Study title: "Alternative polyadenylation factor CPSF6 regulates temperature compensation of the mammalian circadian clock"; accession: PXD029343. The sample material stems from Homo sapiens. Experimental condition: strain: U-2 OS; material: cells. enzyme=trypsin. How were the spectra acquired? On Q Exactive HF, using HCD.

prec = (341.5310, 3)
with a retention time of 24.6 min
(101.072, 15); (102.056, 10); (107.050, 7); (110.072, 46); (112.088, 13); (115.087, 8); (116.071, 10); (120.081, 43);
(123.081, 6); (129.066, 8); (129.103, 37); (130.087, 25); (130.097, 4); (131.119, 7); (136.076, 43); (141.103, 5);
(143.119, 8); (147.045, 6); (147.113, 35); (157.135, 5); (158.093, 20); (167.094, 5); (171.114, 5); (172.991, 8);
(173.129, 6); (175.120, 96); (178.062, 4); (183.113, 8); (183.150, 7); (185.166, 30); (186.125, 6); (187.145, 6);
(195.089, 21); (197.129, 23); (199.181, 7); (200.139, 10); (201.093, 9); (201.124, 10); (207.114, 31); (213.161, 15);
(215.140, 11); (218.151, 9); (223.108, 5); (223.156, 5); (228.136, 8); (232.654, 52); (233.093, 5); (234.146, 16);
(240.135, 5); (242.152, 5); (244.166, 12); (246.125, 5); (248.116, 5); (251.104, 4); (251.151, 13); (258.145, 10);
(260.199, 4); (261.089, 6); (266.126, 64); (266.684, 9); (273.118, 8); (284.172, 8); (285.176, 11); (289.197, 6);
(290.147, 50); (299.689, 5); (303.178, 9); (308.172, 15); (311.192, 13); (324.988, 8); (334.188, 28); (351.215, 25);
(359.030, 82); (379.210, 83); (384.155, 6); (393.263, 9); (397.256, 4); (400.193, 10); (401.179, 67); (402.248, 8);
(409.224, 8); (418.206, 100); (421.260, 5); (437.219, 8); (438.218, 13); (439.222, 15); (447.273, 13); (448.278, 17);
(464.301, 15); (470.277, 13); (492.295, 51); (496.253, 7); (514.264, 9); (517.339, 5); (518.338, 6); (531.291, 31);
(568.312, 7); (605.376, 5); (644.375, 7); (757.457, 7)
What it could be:
- AGHLILQDR | 0.99
Modified residues: none; Molecular formula: C44H75N15O13; Explained intensity: 47%; Bond coverage: 7 of 8; Neutral mass: 1021.571 Da; Residues the ladder does not order: A1-G2
Fragment ions:
418.206 → y3
175.120 → y1
379.210 → b4
401.179 → y3-NH3
266.126 → b3
492.295 → b5
290.147 → y2
110.072 → Imm-H
531.291 → y4
351.215 → a4
195.089 → internal GH
158.093 → y1-NH3
101.072 → a2
464.301 → a5
308.172 → internal GHL
112.088 → Imm-R-NH3
251.151 → internal HL
400.193 → y3-H2O
201.093 → y3-NH3 2+
514.264 → y4-NH3
273.118 → y2-NH3
129.066 → b2
757.457 → y6
644.375 → y5
167.094 → internal GH-CO
248.116 → b3-H2O
242.152 → internal LQ
421.260 → internal GHLI
223.156 → internal HL-CO
605.376 → b6